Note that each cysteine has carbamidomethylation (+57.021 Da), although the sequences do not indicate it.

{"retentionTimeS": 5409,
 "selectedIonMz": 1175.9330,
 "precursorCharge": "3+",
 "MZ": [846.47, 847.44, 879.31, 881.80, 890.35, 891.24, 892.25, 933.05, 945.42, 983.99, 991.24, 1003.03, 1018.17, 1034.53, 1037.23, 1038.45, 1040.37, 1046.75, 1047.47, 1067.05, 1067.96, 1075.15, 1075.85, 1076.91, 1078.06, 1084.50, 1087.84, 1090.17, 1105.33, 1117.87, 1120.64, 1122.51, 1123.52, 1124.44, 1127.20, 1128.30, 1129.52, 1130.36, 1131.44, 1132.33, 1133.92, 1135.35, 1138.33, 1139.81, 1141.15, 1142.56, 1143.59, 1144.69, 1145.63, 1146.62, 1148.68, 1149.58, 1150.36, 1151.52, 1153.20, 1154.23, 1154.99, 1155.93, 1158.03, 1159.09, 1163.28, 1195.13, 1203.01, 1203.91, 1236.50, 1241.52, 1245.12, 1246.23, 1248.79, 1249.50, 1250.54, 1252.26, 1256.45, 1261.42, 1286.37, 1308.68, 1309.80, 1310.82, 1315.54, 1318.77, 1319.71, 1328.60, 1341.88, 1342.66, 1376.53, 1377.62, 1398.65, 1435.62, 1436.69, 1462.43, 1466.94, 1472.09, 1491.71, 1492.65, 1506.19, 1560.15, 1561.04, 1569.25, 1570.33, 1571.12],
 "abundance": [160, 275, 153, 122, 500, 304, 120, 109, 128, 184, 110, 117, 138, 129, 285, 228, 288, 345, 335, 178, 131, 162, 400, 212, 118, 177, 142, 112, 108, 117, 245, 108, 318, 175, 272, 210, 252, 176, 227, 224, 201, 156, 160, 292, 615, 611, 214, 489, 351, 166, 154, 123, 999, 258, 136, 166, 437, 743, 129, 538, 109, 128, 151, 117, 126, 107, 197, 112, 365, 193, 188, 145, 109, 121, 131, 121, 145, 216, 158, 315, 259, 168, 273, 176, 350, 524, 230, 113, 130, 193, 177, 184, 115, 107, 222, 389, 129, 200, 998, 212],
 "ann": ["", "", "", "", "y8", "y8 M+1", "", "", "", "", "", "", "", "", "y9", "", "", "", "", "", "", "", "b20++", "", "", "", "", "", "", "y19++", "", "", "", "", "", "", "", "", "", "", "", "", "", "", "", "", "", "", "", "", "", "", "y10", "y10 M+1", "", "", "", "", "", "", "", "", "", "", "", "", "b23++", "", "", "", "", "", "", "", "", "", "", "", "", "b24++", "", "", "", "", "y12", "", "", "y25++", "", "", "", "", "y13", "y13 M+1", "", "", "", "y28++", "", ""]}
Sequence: ALGFPGIQIGSHINTWDLNDPELFPIYAAAER
Conf.: 0.90
Modifications: none | Formula: C163H241N41O47 | Backbone bonds with an ion: 8 of 31 | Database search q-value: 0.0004 | Observed mass: 3524.777 Da | Order not shown by the fragments: A1-F4, P5-I7, Q8-I13, N14-N19, P21-E22, P25-R32

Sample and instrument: Conditions of this sample: material: liver. Proteins were digested with trypsin. Fragmentation mode: CID. MS2 resolution: low (0.5 m/z tolerance).